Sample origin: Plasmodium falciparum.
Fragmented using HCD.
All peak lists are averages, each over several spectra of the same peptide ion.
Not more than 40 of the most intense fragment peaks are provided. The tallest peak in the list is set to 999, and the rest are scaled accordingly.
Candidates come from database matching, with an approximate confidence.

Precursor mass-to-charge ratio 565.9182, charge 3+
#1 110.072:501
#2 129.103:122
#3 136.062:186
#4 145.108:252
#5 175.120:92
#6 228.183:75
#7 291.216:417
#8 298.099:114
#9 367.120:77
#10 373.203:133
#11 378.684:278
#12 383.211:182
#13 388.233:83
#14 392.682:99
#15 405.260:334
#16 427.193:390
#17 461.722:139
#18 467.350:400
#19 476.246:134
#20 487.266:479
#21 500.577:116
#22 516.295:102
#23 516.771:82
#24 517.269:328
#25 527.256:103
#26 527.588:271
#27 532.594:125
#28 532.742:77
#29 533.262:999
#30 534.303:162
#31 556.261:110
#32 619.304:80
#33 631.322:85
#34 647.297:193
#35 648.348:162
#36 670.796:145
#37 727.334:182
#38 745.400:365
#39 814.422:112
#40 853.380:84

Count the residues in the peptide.
11 residues.

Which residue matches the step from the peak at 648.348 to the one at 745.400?
The gap is 97.052, which matches proline (P), residue mass 97.053.

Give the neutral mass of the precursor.
By the relation M = (m/z − 1.00728) × 3, M is 1694.733 Da.

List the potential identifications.
[iTRAQ4plex]-INDC[Carbamidomethyl]HS[Phospho]PNENK[iTRAQ4plex]
Confidence in the match: very high
Lower-ranked matches: none

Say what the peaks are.
imm(H) (110.072), intact tag (145.108), y1 (291.216), C[Carbamidomethyl]H internal (298.099), y5^2 (373.203), y2-17 (388.233), b5^2 (392.682), y2 (405.260), b6-98^2 (427.193), y7-98^2 (476.246), b3 (487.266), y3-18 (516.295), b8-98^2 (532.742), p-98^3 (533.262), y3 (534.303), y8-98^2 (556.261), a4 (619.304), y4-17 (631.322), b4 (647.297), y4 (648.348), y10-98^2 (670.796), y5 (745.400), y6-98 (814.422), b6-98 (853.380)

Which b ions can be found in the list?
b3, b4 and b5.

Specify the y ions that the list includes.
y1, y2, y3, y4 and y5.

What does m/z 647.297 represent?
mz=647.297; ion=b4; description=the first 4 residues (INDC), charge 1+